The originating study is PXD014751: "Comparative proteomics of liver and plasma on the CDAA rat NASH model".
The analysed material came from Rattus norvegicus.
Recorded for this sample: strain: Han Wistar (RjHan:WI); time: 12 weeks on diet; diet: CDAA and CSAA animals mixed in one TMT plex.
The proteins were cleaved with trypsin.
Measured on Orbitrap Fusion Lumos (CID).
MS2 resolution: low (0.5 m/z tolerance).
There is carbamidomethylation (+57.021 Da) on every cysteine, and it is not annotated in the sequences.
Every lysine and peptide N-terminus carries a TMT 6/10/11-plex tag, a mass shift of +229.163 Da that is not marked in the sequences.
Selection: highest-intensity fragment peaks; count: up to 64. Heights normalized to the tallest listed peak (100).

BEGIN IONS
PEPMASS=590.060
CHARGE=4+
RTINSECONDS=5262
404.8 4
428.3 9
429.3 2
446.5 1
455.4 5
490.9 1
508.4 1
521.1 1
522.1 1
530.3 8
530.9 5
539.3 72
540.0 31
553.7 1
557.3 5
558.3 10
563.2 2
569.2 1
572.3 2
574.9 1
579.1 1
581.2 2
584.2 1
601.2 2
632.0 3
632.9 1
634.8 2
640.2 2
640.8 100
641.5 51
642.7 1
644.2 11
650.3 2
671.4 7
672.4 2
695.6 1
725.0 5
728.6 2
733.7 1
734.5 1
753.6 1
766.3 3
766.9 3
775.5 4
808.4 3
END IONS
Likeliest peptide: NTKFESDPATHNEPGVR
Confidence in the match: very strong, 99%
Could also be: n/a
Monoisotopic mass: 2356.2177 Da
Intensity explained: 36%
Neutral mass: 2356.211 Da
Specificity: one end was not made by the enzyme
Residues whose order the peaks leave open: N1-D7, P8-A9, P14-R17
Matched peaks: 539.3 (y10^2), 644.2 (b13^3), 428.3 (y4), 530.3 (y10-H2O^2), 671.4 (y6), 557.3 (y5), 725.0 (b9^2), 455.4 (y8^2), 404.8 (y7^2), 775.5 (b10^2), 808.4 (y7), 672.4 (y6 iso1), 429.3 (y4 iso1)